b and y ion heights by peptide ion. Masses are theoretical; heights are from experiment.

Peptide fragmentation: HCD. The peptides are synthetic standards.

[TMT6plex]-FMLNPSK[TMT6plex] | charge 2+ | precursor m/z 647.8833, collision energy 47
376.276 / 340 (y1)
377.239 / 999 (b1)
463.308 / 140 (y2)
508.279 / 739 (b2)
560.361 / 559 (y3)
621.363 / 200 (b3)
674.403 / 110 (y4)
735.406 / 150 (b4)
787.488 / 20 (y5)
918.528 / 20 (y6)

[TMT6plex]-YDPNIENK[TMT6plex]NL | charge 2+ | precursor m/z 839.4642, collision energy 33
393.234 / 170 (b1)
508.260 / 999 (b2)
603.403 / 50 (y3)
716.895 / 50 (b8++)
717.446 / 100 (y4)
719.356 / 50 (b4)
773.917 / 80 (b9++)
832.440 / 50 (b5)
846.488 / 90 (y5)
959.572 / 30 (y6)
961.483 / 50 (b6)
1073.615 / 10 (y7)
1075.526 / 20 (b7)
1170.668 / 360 (y8)
1285.695 / 40 (y9)

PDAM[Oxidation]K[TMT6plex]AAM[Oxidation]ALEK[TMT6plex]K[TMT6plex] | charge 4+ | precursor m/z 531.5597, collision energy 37
213.087 / 571 (b2)
284.124 / 349 (b3)
367.270 / 174 (y2++)
376.276 / 396 (y1)
394.712 / 523 (b5++)
430.231 / 428 (b6++)
431.159 / 174 (b4)
431.792 / 285 (y3++)
465.749 / 254 (b7++)
488.334 / 444 (y4++)
523.852 / 999 (y5++)
565.026 / 301 (y9+++)
597.370 / 777 (y6++)
614.038 / 127 (y10+++)
632.889 / 523 (y7++)
637.717 / 206 (y11+++)
668.407 / 349 (y8++)
676.060 / 190 (y12+++)

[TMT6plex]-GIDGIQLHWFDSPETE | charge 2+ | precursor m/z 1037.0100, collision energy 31
148.060 / 20 (y1)
249.108 / 100 (y2)
287.192 / 50 (b1)
400.276 / 160 (b2)
475.203 / 509 (y4)
515.303 / 999 (b3)
532.309 / 749 (b8++)
562.235 / 180 (y5)
572.324 / 60 (b4)
625.348 / 480 (b9++)
685.408 / 130 (b5)
698.882 / 310 (b10++)
756.396 / 649 (b11++)
799.912 / 420 (b12++)
813.467 / 270 (b6)
824.331 / 60 (y7)
848.438 / 60 (b13++)
912.960 / 250 (b14++)
926.551 / 470 (b7)
963.483 / 110 (b15++)
1010.410 / 110 (y8)
1063.610 / 430 (b8)
1147.469 / 90 (y9)
1249.689 / 120 (b9)
1260.553 / 20 (y10)
1396.757 / 40 (b10)
1511.784 / 50 (b11)
1558.717 / 80 (y13)
1598.816 / 20 (b12)

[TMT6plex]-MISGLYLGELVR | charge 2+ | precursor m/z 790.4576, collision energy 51
175.119 / 999 (y1)
274.187 / 100 (y2)
361.211 / 989 (b1)
387.271 / 160 (y3)
474.295 / 370 (b2)
516.314 / 30 (y4)
561.327 / 350 (b3)
573.336 / 70 (y5)
618.348 / 939 (b4)
686.420 / 40 (y6)
731.432 / 599 (b5)
849.483 / 20 (y7)
894.496 / 190 (b6)
1007.580 / 20 (b7)
1019.588 / 20 (y9)
1064.601 / 10 (b8)
1106.620 / 20 (y10)

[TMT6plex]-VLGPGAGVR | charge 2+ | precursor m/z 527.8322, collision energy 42
175.119 / 999 (y1)
274.187 / 50 (y2)
278.664 / 20 (y6++)
307.174 / 10 (y7++)
329.239 / 929 (b1)
331.209 / 70 (y3)
402.246 / 50 (y4)
442.323 / 390 (b2)
459.267 / 40 (y5)
499.344 / 500 (b3)
556.320 / 180 (y6)
613.342 / 350 (y7)
653.418 / 360 (b5)
724.456 / 160 (b6)
726.426 / 490 (y8)
781.477 / 380 (b7)